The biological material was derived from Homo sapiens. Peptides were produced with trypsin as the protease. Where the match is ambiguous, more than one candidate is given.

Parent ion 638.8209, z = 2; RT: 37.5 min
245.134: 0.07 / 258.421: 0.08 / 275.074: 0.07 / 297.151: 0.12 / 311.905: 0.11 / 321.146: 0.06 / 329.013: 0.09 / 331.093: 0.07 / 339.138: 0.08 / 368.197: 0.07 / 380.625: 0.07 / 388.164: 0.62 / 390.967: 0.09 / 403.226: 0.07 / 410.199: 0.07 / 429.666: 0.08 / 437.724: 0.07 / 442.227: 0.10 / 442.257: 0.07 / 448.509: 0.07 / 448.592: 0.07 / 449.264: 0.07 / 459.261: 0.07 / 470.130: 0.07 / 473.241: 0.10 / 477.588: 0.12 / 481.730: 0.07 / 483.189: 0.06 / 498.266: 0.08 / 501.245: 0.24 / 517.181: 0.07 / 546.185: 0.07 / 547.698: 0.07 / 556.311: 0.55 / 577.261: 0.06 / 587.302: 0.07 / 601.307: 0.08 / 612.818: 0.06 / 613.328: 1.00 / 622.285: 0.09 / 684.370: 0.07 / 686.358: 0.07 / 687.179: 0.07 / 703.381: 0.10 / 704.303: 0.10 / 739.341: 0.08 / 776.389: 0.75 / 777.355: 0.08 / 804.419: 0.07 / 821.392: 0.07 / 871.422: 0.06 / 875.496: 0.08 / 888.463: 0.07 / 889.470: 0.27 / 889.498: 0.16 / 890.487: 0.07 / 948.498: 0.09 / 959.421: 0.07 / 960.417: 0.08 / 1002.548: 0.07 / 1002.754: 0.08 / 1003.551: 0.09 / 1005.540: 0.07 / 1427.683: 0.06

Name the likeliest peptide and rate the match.
[Carbamidomethyl]-GC[Carbamidomethyl]LLYGPPGTGK [fairly confident]

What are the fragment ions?
275.07 = b2, 388.16 = b3, 410.20 = int PPGTG, 442.23 = y5-NH3, 459.26 = y5, 501.25 = b4, 556.31 = y6, 613.33 = y7, 776.39 = y8, 889.47 = y9, 1002.55 = y10

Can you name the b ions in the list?
b2, b3 and b4.

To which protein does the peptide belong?
26S proteasome regulatory subunit 10B (PSMC6, P62333), residues 169 to 180.